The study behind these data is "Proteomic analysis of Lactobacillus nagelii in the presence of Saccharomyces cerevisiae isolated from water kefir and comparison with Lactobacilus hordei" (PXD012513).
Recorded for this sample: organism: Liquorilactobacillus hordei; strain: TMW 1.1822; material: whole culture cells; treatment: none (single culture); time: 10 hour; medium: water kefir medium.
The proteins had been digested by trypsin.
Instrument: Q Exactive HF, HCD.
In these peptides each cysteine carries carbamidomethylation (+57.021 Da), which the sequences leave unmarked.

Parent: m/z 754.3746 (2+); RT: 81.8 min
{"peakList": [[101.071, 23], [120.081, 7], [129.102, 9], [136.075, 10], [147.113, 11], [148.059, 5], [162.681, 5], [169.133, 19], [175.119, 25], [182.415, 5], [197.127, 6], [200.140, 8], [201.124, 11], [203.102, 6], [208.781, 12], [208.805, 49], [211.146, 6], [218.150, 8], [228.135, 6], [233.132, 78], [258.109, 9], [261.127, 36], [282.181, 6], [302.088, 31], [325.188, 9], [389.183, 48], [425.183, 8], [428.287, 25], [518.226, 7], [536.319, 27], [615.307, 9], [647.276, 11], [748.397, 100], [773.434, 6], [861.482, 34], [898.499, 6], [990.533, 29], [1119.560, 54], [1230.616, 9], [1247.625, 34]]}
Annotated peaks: {"y1": 175.119, "y4": 536.319, "y6": 748.397, "y7": 861.482, "y8": 990.533, "y9": 1119.560, "y10": 1247.625, "b2": 261.127, "b3": 389.183, "b4": 518.226, "b5": 647.276, "y10-NH3": 1230.616, "y10-H2O++": 615.307, "b2-CH4SO": 197.127, "b3-CH4SO": 325.188, "a2": 233.132, "LP internal": 211.146, "QE internal": 258.109, "immonium Q": 101.071, "immonium Y": 136.075}
Call: M(ox)LQEELPDYVVR
Confidence: 99%
Alternative assignments: none
Elemental formula: C66H106N16O22S
Mass error: -2.8 ppm
Bonds covered: 7 of 11
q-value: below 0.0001
From protein: Coproporphyrin III ferrochelatase (cpfC, A0A3Q8CEC4)
Location: 84-95
Taxon: Liquorilactobacillus hordei
Neutral mass: 1506.735 Da
Stretches of unproven order: M1-L2, P7-D8, Y9-V11